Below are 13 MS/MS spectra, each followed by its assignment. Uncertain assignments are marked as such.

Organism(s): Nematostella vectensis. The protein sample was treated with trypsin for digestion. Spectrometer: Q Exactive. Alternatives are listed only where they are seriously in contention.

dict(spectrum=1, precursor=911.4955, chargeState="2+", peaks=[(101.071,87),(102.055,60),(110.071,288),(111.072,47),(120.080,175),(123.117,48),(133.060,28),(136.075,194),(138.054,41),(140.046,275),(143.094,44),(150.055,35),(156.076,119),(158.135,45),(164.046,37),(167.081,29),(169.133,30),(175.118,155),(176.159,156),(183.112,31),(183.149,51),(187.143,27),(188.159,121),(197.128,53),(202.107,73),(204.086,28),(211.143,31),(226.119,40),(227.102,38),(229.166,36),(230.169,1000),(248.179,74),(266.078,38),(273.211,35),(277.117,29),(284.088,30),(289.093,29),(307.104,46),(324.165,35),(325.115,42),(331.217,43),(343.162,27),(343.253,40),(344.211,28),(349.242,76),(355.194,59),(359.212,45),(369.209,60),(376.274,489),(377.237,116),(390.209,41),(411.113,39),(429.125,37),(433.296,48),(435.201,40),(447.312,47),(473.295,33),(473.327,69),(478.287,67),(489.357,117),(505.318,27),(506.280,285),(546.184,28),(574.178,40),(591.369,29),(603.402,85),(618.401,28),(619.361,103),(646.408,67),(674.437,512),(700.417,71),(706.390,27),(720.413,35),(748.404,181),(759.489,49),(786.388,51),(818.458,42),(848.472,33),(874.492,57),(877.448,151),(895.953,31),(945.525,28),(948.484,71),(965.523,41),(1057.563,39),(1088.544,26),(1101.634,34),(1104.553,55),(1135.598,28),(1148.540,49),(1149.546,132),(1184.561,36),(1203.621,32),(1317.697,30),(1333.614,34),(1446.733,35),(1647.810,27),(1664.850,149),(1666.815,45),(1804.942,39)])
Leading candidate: unknown

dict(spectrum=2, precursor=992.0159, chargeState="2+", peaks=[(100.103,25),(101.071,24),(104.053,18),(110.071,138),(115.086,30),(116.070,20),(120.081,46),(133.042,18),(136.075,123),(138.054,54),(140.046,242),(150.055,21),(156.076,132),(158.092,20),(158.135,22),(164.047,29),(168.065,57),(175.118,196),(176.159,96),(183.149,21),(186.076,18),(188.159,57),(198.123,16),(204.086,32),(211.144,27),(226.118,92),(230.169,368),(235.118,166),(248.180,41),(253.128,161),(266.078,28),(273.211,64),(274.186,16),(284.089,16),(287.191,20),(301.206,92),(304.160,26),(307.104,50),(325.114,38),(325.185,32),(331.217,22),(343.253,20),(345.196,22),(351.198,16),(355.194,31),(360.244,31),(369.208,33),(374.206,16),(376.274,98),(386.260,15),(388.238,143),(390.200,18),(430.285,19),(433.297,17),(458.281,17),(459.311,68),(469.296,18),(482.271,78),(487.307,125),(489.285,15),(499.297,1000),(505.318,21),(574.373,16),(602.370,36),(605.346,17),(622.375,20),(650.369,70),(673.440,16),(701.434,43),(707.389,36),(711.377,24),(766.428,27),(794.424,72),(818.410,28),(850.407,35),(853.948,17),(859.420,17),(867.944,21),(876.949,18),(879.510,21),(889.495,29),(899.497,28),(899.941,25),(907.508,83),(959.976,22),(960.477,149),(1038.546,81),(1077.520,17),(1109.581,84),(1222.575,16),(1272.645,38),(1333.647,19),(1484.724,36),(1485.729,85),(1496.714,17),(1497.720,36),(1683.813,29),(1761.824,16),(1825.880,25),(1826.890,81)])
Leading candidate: [+229.1629]-ASVYGSLMAYPDPQVR (confidence 99%)
Calculated mass: 1982.0134 Da
Precursor mass error: +1.9 ppm
Protein: Anoctamin (NEMVEDRAFT_v1g30680, A7RKU9)
What each peak is: 175.118 y1 | 274.186 y2 | 499.297 y4 | 711.377 y6 | 1333.647 y12 | 1496.714 y13 | 301.206 b1 | 388.238 b2 | 487.307 b3 | 650.369 b4 | 707.389 b5 | 794.424 b6 | 907.508 b7 | 1038.546 b8 | 1109.581 b9 | 1272.645 b10 | 1484.724 b12 | 158.092 y1-NH3 | 482.271 y4-NH3 | 469.296 b3-H2O | 889.495 b7-H2O | 273.211 a1 | 360.244 a2 | 459.311 a3 | 622.375 a4 | 766.428 a6 | 879.510 a7 | 198.123 int. PQ-CO | 226.118 int. PQ | 325.185 int. PQV | 101.071 immonium Q | 104.053 immonium M | 136.075 immonium Y | 230.169 tag ion

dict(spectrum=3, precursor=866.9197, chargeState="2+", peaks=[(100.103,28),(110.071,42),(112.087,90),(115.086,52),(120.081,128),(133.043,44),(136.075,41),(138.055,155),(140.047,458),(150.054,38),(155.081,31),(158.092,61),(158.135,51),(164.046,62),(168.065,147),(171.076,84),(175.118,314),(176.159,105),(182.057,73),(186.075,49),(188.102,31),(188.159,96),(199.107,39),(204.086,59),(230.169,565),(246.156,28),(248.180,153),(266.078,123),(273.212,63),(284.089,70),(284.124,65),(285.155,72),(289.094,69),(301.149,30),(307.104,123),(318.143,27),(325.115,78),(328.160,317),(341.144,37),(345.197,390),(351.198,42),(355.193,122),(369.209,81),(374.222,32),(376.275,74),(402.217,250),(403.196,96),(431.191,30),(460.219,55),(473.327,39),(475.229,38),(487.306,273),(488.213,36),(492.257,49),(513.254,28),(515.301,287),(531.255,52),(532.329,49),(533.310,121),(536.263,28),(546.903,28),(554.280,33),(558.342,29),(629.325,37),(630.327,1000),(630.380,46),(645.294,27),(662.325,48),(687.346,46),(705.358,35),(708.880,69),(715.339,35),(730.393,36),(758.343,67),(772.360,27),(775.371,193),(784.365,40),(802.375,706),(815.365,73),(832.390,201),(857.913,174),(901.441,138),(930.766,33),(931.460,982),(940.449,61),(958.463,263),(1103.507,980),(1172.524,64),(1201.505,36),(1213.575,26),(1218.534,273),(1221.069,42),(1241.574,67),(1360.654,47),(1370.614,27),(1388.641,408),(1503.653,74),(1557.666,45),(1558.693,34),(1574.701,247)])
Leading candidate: unassigned

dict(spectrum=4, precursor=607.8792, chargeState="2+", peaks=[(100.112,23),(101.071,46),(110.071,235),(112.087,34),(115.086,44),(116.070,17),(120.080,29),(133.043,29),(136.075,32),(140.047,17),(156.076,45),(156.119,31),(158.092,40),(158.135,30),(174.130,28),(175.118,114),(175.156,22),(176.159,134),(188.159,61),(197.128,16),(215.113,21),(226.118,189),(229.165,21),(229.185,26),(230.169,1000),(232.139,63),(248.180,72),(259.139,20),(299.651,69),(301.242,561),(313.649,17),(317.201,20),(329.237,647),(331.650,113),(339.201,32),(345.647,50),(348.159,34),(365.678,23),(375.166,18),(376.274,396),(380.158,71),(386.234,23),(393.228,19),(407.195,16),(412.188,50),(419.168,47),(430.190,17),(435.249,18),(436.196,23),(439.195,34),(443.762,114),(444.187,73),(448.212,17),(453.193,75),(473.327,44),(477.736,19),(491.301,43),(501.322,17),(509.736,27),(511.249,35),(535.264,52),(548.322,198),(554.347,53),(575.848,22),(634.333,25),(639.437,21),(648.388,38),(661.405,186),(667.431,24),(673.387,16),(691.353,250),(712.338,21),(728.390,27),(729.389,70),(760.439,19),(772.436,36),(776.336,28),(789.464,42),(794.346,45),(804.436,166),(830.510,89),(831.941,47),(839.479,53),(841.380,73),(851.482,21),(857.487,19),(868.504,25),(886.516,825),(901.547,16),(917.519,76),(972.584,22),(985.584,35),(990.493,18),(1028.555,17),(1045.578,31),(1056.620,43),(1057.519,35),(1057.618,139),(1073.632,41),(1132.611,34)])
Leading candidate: [+229.1629]-VPQIGDK[+229.1629] (confidence 90%)
Calculated mass: 1213.7436 Da
Precursor mass error: +0.2 ppm
Protein: DNA-directed RNA polymerase subunit beta (NEMVEDRAFT_v1g189883, A7SHD8)
What each peak is: 376.274 y1 | 491.301 y2 | 548.322 y3 | 661.405 y4 | 789.464 y5 | 886.516 y6 | 443.762 y6++ | 329.237 b1 | 554.347 b3 | 667.431 b4 | 839.479 b6 | 772.436 y5-NH3 | 386.234 y5-H2O++ | 868.504 y6-H2O | 435.249 y6-NH3++ | 301.242 a1 | 639.437 a4 | 339.201 int. PQI | 511.249 int. PQIGD | 101.071 immonium Q | 230.169 tag ion

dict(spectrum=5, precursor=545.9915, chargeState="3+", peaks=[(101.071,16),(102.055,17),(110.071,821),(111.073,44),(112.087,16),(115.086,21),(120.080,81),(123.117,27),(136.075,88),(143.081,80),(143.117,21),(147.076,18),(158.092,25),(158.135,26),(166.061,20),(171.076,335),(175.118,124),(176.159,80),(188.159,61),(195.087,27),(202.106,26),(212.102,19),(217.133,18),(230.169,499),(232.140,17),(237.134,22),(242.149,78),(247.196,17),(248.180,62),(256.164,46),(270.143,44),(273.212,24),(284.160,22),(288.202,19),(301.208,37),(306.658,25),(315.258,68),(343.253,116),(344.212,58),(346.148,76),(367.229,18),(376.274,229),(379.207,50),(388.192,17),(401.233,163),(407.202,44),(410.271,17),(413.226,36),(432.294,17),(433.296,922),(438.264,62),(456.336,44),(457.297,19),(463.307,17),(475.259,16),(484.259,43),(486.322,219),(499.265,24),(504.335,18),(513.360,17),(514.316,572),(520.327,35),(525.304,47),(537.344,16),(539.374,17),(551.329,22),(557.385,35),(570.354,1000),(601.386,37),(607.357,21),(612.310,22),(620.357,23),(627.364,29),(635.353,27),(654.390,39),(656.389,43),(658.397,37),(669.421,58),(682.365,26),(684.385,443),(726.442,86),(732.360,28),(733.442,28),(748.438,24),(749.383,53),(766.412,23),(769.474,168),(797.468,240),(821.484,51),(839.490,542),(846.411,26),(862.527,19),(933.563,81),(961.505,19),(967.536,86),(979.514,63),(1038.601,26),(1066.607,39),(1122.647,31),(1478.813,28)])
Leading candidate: none found

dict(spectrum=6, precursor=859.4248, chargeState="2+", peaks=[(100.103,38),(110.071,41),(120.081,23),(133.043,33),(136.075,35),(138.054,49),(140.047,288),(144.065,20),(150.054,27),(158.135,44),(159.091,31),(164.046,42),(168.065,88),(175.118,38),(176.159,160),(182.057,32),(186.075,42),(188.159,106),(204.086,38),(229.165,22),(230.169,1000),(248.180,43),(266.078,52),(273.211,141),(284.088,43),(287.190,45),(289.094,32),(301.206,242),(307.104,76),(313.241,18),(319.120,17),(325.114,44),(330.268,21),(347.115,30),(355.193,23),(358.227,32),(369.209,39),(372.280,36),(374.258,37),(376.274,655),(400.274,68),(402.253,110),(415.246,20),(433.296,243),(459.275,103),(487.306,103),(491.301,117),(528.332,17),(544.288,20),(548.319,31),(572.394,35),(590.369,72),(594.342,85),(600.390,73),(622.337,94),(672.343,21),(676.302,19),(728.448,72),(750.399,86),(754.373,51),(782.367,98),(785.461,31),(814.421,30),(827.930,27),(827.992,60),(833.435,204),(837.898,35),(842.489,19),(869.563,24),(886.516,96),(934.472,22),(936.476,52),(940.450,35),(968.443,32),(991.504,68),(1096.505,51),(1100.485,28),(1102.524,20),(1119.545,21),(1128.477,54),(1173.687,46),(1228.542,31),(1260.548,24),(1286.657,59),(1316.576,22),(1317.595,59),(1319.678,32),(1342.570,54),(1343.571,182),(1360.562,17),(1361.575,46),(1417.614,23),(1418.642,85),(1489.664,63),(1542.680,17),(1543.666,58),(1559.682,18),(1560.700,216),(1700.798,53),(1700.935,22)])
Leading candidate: none found

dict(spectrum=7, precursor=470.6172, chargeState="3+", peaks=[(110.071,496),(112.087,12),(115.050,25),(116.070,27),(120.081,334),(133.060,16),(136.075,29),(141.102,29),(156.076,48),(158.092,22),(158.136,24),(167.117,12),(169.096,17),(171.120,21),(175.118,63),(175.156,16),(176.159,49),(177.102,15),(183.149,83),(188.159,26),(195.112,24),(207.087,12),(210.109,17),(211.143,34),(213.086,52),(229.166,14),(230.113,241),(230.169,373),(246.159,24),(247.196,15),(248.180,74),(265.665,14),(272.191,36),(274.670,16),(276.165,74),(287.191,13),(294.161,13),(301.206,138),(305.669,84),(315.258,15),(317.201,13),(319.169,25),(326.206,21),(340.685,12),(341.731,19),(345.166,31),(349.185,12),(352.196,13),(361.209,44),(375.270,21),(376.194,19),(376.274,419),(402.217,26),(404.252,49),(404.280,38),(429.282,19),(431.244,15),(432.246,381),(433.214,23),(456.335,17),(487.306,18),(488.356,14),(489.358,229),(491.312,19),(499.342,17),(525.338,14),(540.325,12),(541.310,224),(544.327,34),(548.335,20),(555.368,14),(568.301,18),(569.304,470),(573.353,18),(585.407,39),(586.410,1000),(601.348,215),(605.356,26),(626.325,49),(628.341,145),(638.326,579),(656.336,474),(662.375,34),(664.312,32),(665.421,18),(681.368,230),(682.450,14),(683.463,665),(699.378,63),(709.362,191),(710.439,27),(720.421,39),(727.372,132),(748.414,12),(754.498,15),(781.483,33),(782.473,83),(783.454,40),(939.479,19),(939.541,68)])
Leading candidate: [+229.1629]-AMHSAPPLK[+229.1629] (confidence 98%)
Calculated mass: 1408.8266 Da
Precursor mass error: +2.2 ppm
Protein: SCP domain-containing protein (NEMVEDRAFT_v1g82680, A7RI98)
What each peak is: 376.274 y1 | 489.358 y2 | 586.410 y3 | 683.463 y4 | 754.498 y5 | 301.206 b1 | 432.246 b2 | 569.304 b3 | 656.336 b4 | 727.372 b5 | 638.326 b4-H2O | 709.362 b5-H2O | 404.252 a2 | 541.310 a3 | 628.341 a4 | 699.378 a5 | 141.102 int. AP-CO | 167.117 int. PP-CO | 169.096 int. AP | 183.149 int. PL-CO | 195.112 int. PP | 211.143 int. PL | 110.071 immonium H | 230.169 tag ion

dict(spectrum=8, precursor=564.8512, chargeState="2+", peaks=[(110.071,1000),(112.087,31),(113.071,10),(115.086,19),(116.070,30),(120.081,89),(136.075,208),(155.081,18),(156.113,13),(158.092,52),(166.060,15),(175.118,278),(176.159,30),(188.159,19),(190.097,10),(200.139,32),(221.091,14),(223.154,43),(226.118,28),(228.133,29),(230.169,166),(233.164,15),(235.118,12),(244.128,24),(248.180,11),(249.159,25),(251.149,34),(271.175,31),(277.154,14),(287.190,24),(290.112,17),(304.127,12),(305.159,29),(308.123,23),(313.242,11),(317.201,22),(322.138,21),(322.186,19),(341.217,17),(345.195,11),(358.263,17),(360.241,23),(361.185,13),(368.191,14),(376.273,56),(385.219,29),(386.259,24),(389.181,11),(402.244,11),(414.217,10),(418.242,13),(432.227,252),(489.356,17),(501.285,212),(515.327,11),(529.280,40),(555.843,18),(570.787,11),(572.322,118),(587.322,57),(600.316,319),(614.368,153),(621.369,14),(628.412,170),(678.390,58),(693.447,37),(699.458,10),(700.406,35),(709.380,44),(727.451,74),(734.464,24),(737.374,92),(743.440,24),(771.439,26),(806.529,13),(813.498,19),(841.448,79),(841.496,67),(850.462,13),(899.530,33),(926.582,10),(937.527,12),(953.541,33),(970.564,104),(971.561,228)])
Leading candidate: [+229.1629]-GVDLLNIR (confidence 95%)
Calculated mass: 1127.6865 Da
Precursor mass error: +1.2 ppm
Protein: RNA helicase (NEMVEDRAFT_v1g236351, A7RHS2)
What each peak is: 175.118 y1 | 402.244 y3 | 515.327 y4 | 628.412 y5 | 743.440 y6 | 287.190 b1 | 386.259 b2 | 501.285 b3 | 614.368 b4 | 727.451 b5 | 841.496 b6 | 158.092 y1-NH3 | 271.175 y2-NH3 | 385.219 y3-NH3 | 358.263 a2 | 699.458 a5 | 813.498 a6 | 555.843 precursor-H2O++ | 341.217 int. LLN | 112.087 immonium R-NH3 | 230.169 tag ion

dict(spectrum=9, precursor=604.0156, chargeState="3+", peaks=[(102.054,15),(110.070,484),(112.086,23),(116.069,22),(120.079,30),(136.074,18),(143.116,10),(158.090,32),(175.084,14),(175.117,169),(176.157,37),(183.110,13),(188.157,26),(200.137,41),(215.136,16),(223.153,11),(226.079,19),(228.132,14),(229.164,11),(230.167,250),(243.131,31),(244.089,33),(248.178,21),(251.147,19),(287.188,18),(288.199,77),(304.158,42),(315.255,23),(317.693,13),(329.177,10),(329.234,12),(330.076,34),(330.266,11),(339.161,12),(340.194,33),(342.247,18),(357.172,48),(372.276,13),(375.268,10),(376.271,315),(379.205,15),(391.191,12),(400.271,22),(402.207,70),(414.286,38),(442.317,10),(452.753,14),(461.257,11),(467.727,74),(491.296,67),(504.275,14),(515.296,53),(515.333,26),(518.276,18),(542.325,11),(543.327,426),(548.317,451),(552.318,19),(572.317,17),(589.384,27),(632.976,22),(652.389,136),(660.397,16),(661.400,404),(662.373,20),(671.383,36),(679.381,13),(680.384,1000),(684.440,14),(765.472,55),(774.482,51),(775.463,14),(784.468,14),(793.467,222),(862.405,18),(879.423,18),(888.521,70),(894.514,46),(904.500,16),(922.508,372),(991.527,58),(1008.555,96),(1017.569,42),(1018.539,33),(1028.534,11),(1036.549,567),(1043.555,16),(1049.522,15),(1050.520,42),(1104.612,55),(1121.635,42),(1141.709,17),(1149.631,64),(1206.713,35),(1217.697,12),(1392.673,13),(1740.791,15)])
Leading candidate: [+229.1629]-IAEHLENILGDK[+229.1629] (confidence 98%)
Calculated mass: 1809.0402 Da
Precursor mass error: -8.4 ppm
Protein: Phosphoinositide phospholipase C (NEMVEDRAFT_v1g114299, A7SDH9)
What each peak is: 376.271 y1 | 491.296 y2 | 548.317 y3 | 661.400 y4 | 774.482 y5 | 888.521 y6 | 1017.569 y7 | 414.286 b2 | 543.327 b3 | 680.384 b4 | 793.467 b5 | 922.508 b6 | 1036.549 b7 | 1149.631 b8 | 662.373 b4-H2O | 775.463 b5-H2O | 904.500 b6-H2O | 452.753 b6-H2O++ | 1018.539 b7-H2O | 315.255 a1 | 515.333 a3 | 652.389 a4 | 765.472 a5 | 894.514 a6 | 1008.555 a7 | 1121.635 a8 | 200.137 int. NI-CO | 215.136 int. LE-CO | 223.153 int. HL-CO | 226.079 int. EN-H2O | 228.132 int. NI | 243.131 int. LE | 244.089 int. EN | 251.147 int. HL | 339.161 int. LEN-H2O | 357.172 int. LEN | 102.054 immonium E | 110.070 immonium H | 230.167 tag ion

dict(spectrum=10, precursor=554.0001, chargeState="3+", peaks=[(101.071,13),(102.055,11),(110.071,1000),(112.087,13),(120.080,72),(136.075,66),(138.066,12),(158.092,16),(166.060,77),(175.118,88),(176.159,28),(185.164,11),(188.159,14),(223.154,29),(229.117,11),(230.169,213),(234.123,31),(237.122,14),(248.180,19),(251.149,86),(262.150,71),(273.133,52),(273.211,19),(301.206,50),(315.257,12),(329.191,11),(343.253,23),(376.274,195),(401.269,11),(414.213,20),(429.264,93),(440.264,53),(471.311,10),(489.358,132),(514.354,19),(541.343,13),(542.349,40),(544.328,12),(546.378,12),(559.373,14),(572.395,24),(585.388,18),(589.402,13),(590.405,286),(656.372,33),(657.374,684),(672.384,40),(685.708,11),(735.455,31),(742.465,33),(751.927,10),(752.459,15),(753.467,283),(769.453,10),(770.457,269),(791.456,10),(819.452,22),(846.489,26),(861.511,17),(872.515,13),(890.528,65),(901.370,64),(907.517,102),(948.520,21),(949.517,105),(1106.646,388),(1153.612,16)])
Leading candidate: no peptide assigned

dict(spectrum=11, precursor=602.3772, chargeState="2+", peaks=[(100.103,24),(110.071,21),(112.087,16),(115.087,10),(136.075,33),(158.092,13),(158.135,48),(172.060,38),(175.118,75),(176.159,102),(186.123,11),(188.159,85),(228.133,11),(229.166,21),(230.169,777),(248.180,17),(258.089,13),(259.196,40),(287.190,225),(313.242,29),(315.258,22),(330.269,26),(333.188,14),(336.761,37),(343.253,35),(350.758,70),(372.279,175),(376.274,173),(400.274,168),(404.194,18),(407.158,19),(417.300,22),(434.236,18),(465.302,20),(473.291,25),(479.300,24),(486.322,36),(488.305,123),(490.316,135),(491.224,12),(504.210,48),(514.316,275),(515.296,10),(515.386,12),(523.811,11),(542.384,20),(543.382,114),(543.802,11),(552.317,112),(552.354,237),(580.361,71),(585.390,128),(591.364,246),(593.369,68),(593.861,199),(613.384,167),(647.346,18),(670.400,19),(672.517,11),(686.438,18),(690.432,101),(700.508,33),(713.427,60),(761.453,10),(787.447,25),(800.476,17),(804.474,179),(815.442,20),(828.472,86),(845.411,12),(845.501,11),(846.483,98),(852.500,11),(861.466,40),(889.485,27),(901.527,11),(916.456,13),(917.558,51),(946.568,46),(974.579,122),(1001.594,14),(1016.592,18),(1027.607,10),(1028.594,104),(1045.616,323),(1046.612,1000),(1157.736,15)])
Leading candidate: [+229.1629]-GINVTNK[+229.1629] (confidence 95%)
Calculated mass: 1202.7389 Da
Precursor mass error: +0.8 ppm
What each peak is: 376.274 y1 | 490.316 y2 | 591.364 y3 | 690.432 y4 | 804.474 y5 | 917.558 y6 | 287.190 b1 | 400.274 b2 | 514.316 b3 | 613.384 b4 | 828.472 b6 | 473.291 y2-NH3 | 787.447 y5-NH3 | 259.196 a1 | 372.279 a2 | 486.322 a3 | 585.390 a4 | 800.476 a6 | 593.369 precursor-H2O++ | 593.861 precursor-NH3++ | 230.169 tag ion

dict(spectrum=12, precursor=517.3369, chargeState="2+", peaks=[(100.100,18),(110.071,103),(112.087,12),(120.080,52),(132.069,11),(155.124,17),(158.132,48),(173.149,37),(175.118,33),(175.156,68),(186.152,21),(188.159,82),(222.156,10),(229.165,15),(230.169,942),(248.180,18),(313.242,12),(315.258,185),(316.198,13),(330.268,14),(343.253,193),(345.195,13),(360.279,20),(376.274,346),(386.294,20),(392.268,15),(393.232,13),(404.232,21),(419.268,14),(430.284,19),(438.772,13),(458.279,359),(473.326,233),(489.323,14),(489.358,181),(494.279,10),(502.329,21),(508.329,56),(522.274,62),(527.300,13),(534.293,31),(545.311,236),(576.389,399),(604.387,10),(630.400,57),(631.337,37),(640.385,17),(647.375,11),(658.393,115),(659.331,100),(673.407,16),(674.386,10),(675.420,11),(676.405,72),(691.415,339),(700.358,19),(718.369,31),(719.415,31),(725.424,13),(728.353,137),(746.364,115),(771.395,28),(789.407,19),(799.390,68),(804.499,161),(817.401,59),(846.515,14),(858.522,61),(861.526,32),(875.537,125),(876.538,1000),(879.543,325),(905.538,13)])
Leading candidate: not identified

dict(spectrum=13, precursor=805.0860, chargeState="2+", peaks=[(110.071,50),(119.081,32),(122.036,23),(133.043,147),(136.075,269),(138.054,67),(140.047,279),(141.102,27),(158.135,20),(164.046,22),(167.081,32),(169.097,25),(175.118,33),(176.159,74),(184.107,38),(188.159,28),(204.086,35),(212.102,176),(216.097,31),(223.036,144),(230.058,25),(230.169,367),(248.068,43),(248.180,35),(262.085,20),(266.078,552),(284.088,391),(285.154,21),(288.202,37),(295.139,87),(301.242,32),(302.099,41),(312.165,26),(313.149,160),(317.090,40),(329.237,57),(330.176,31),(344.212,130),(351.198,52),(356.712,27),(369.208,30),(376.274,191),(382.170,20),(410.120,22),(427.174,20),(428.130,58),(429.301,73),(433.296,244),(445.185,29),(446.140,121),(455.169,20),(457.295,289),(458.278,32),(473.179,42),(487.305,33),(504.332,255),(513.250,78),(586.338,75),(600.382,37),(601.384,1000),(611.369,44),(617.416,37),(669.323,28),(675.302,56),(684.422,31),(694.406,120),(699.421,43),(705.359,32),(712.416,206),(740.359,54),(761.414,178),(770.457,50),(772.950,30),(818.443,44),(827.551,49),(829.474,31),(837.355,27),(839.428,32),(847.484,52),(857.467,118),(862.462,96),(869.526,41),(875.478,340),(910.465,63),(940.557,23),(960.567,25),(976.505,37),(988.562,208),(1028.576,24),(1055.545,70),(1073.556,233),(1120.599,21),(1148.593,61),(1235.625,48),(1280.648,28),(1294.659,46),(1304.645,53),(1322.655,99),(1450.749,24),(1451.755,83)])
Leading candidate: no peptide assigned